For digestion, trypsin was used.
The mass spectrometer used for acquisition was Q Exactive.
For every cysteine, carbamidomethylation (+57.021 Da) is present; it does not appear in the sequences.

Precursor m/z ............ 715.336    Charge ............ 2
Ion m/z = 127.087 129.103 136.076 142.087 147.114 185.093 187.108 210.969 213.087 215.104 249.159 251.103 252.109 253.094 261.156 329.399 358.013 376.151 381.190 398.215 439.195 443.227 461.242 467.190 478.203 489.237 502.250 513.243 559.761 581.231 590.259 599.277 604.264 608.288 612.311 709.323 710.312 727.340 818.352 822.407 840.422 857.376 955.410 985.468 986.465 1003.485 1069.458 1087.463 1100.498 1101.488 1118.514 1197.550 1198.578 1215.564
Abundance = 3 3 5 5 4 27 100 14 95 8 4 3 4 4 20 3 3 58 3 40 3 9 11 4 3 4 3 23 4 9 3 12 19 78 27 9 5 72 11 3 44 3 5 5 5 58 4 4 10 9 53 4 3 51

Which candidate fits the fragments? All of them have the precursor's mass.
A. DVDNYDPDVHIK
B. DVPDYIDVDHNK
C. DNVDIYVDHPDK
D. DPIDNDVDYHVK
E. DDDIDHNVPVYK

The answer is B.

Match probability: 99%
Ion assignments: y1+ 147.114, y2+ 261.156, y3+ 398.215, y4+ 513.243, y5+ 612.311, y6+ 727.340, y7+ 840.422, y8+ 1003.485, y8++ 502.250, y9+ 1118.514, y9++ 559.761, y10+ 1215.564, y10++ 608.288, b2+ 215.104, b7+ 818.352, y1-H2O+ 129.103, y3-NH3+ 381.190, y6-H2O+ 709.323, y6-NH3+ 710.312, y7-H2O+ 822.407, y8-H2O+ 985.468, y8-NH3+ 986.465, y9-H2O+ 1100.498, y9-NH3+ 1101.488, y10-H2O+ 1197.550, y10-H2O++ 599.277, a2+ 187.108, internal PD-CO 185.093, internal PD 213.087, internal HN 252.109, internal DH 253.094, internal PDY 376.151, internal DVDH 467.190, internal PDYI 489.237, internal PDYID 604.264, imm. Y 136.076